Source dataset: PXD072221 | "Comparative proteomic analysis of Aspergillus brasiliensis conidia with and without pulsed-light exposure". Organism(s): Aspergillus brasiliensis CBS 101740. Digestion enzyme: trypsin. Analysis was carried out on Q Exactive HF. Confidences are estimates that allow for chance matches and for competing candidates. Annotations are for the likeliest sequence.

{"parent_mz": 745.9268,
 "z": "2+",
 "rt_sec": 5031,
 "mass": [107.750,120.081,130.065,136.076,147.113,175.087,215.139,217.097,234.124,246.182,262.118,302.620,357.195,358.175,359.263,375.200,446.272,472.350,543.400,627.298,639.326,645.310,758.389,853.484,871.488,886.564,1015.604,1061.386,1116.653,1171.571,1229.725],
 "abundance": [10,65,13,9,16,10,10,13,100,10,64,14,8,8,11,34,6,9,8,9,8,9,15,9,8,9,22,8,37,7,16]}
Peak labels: 147.113 y1, 246.182 y2, 359.263 y3, 472.350 y4, 886.564 y8, 1015.604 y9, 1116.653 y10, 1229.725 y11, 262.118 b2, 375.200 b3, 357.195 b3-H2O, 358.175 b3-NH3, 234.124 a2, 215.139 internal-LT, 120.081 immonium F
Interpretation: NFLTEETLALLVK 99%
PTMs: none
Elemental formula: C69H115N15O21
Calculated mass: 1489.8392 Da
Precursor mass error: -0.1 ppm
Bonds covered: 8 of 12
Protein match: Glucose-6-phosphate isomerase (ASPBRDRAFT_43188, A0A1L9UJF7)
Location: 63-75
Organism: Aspergillus brasiliensis
Precursor neutral mass: 1489.839 Da
Order not shown by the fragments: N1-F2, E6-A9